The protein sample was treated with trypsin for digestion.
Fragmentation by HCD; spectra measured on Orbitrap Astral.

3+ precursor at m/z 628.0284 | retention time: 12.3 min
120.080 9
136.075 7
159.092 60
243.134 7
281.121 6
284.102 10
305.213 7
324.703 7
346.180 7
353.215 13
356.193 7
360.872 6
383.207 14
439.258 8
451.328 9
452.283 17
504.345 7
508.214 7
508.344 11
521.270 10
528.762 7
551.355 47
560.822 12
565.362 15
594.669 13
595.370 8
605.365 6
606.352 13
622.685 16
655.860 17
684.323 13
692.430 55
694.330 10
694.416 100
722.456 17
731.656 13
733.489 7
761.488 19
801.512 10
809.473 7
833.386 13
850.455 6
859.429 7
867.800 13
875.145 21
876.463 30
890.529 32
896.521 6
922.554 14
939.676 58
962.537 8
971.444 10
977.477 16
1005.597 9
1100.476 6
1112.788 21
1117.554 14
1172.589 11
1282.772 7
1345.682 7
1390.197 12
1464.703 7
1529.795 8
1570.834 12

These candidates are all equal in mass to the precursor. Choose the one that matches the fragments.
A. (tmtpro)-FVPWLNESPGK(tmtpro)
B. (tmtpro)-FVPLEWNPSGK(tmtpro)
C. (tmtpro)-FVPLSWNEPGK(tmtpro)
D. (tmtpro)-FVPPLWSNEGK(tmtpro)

(tmtpro)-FVPLEWNPSGK(tmtpro), choice B. b and y ions that find a matching peak: 5 for A, 8 for B, 5 for C and 4 for D.

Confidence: 99%
Identified fragments: 120.080 (F immonium); 159.092 (W immonium); 305.213 (intact tag); 439.258 (internal VPLE); 451.328 (y1); 452.283 (b1); 508.344 (y2); 551.355 (b2); 595.370 (y3); 692.430 (y4); 761.488 (b4); 890.529 (b5)